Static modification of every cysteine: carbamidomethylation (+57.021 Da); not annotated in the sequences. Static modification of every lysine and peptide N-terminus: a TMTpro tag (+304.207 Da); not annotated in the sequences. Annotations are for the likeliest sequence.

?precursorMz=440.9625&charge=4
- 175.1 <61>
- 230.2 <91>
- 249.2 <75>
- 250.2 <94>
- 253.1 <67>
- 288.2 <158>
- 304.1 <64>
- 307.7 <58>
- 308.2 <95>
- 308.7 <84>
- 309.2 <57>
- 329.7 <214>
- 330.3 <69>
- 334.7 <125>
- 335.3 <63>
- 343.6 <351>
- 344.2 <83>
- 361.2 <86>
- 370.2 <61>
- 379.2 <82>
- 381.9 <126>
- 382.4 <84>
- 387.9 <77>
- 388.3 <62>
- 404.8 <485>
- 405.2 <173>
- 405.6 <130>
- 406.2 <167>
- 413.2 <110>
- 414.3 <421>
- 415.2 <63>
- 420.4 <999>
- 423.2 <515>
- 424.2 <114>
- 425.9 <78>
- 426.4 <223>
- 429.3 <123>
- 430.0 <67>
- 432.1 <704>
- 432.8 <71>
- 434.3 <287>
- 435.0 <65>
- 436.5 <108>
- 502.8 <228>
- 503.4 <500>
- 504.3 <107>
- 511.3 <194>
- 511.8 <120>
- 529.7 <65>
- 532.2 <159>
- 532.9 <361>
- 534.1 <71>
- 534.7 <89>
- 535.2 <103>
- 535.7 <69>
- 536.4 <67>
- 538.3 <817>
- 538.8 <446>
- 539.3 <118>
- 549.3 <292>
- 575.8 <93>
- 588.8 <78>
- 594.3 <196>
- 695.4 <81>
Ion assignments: [(175.1, "y1 +R"), (361.2, "y2 +W"), (432.1, "y3 +A"), (503.4, "y4 +A"), (502.8, "y8^2+"), (538.3, "y9^2+ +A"), (434.3, "b1 +E"), (549.3, "b2 +D"), (379.2, "b4^2+ +HA"), (420.4, "b8^3+"), (414.3, "y3-H2O"), (343.6, "b6^3+ or b3^2+"), (415.2, "y3-H2O isotope"), (504.3, "y4 isotope")]
Leading candidate: EDHADRDDAAWR
Confidence in the match: high, 99%
Could also be: n/a
Molecular formula: C67[13C]7H110N22[15N]2O26
Calculated mass: 1759.8199 Da
Precursor error: +0.6 ppm
Explained intensity: 43%
Bond coverage: 8 of 11
Source protein: L-aspartate oxidase (KY5_4478, A0A291QDB0)
Position in protein: 527-538
Organism: Streptomyces formicae
Precursor neutral mass: 1759.821 Da

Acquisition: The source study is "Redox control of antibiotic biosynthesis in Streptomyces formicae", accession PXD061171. Organism of origin: Streptomyces formicae. Experimental condition: material: whole-cell biomass; medium: SFM agar; time: 5 days growth. The sample was digested using trypsin. MS2 spectra: CID, acquired on Orbitrap Eclipse. The fragment scans are low resolution (about ±0.5 m/z).